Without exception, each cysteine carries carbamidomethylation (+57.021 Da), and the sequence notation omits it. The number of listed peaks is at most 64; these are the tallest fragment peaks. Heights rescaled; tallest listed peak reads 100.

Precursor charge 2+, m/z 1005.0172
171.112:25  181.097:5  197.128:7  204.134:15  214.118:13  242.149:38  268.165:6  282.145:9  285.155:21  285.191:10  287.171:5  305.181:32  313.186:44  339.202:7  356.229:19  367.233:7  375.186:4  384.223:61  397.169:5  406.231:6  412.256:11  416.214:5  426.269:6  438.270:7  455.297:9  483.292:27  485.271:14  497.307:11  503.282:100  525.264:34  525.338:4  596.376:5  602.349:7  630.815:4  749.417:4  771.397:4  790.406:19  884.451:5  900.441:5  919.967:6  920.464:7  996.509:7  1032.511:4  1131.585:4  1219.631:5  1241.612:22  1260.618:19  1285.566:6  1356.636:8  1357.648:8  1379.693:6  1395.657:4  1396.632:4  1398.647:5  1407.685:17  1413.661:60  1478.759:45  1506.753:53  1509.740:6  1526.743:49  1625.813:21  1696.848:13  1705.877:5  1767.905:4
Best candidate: unassigned

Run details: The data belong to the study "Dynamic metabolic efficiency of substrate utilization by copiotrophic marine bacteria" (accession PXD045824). Organisms in this study: Alteromonas macleodii and Ruegeria pomeroyi DSS-3. Sample conditions: strain: DSS-3; material: cells; medium: acetate. Peptides were generated by digestion with trypsin. For these measurements the instrument was Orbitrap Fusion.